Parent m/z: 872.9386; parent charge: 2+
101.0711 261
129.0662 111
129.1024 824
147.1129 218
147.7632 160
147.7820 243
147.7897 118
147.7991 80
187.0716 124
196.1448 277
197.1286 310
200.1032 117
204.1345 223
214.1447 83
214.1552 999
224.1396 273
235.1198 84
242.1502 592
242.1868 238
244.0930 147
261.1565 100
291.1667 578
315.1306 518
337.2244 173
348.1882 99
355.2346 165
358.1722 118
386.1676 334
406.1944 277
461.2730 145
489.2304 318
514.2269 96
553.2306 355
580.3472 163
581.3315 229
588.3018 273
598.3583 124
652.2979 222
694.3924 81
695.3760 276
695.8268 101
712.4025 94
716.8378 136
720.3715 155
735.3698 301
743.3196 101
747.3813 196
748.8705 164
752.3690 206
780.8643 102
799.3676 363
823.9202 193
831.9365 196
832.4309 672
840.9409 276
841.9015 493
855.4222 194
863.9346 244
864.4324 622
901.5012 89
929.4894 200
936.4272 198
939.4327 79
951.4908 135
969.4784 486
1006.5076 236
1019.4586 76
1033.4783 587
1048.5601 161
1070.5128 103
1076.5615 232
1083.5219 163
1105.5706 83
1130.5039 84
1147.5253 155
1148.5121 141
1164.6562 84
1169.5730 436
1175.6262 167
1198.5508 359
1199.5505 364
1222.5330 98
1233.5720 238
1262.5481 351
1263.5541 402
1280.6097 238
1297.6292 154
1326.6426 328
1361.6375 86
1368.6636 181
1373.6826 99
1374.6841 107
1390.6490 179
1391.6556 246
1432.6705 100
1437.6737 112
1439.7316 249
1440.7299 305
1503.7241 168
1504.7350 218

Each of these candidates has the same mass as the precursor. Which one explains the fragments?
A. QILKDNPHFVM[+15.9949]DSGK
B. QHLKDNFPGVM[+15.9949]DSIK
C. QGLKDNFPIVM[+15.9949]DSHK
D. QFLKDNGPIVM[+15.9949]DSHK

It is A, QILKDNPHFVM[+15.9949]DSGK.

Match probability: 99%
Marked peaks:
mz,ion
147.1129,y1
204.1345,y2
291.1667,y3
406.1944,y4
553.2306,y5
652.2979,y6
799.3676,y7
936.4272,y8
1033.4783,y9
1147.5253,y10
1262.5481,y11
1390.6490,y12
695.8268,y12^2
1503.7241,y13
752.3690,y13^2
242.1502,b2
355.2346,b3
598.3583,b5
712.4025,b6
129.1024,y1-18
489.2304,y5-64
588.3018,y6-64
735.3698,y7-64
969.4784,y9-64
1083.5219,y10-64
1130.5039,y10-17
1198.5508,y11-64
1326.6426,y12-64
1439.7316,y13-64
720.3715,y13-64^2
224.1396,b2-18
337.2244,b3-18
580.3472,b5-18
581.3315,b5-17
694.3924,b6-18
695.3760,b6-17
929.4894,b8-17
1076.5615,b9-17
1175.6262,b10-17
101.0711,a1
214.1552,a2
840.9409,precursor-64^2
863.9346,precursor-18^2
864.4324,precursor-17^2
235.1198,internal-PH
242.1868,internal-LK
358.1722,internal-KDN
743.3196,internal-PHFVM[+15.9949]D
1148.5121,y10+i
1199.5505,y11-64+i
1263.5541,y11+i
1391.6556,y12+i
1440.7299,y13-64+i
1504.7350,y13+i